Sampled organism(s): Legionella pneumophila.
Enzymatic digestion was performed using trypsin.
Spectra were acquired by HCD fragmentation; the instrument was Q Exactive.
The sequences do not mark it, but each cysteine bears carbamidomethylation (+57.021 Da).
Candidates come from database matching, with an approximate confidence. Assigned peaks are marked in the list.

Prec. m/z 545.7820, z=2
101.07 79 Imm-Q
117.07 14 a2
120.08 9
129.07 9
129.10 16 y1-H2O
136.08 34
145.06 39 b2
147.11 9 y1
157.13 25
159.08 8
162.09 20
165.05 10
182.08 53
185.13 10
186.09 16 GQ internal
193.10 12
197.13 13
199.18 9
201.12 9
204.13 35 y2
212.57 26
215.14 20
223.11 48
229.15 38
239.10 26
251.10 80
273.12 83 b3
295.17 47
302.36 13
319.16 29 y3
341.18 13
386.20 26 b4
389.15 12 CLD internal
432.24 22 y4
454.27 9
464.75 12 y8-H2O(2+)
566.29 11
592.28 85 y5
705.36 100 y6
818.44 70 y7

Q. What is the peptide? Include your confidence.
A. SGQLICLDGK
ID confidence: 99%